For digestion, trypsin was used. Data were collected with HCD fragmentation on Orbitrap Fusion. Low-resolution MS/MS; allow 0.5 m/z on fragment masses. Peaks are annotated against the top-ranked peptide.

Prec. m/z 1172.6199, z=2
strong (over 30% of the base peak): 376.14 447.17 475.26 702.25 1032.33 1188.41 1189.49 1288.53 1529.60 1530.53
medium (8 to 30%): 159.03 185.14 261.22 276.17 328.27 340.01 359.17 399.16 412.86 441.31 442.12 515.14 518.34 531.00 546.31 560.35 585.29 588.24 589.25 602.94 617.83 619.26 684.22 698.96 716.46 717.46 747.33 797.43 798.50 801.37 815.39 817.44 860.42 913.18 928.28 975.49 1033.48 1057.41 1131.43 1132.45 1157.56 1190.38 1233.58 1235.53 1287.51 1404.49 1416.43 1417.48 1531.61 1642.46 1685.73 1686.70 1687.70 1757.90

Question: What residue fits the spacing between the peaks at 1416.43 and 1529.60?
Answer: The two peaks differ by 113.17; this matches leucine or isoleucine (L/I), residue mass 113.08.

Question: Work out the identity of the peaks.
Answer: {"276.17": "y2 +EK", "619.26": "y5 +DLD", "747.33": "y6 +Q", "860.42": "y7 +L", "975.49": "y8 +D", "1032.33": "y9 +G", "1131.43": "y10 +V", "1188.41": "y11 +G", "1287.51": "y12 +V", "1416.43": "y13 +E", "1529.60": "y14 +L", "1685.73": "y16 +GV", "261.22": "b2 +FL", "376.14": "b3 +D", "475.26": "b4 +V", "588.24": "b5 +I", "716.46": "b7 +AG", "815.39": "b8 +V", "928.28": "b9 +L", "1057.41": "b10 +E", "797.43": "b8-H2O", "447.17": "a4", "560.35": "a5", "1033.48": "y9 isotope", "1189.49": "y11 isotope", "1530.53": "y14 isotope"}

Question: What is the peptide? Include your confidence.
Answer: FLDVIAGVLEVGVGDLQDLDEK
Confidence: 99%
Next best: n/a

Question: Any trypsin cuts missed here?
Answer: None present.

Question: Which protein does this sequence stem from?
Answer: (R)-2-hydroxyglutaryl-CoA dehydratase activator (hgdC, D6GTN4), residues 136 to 157.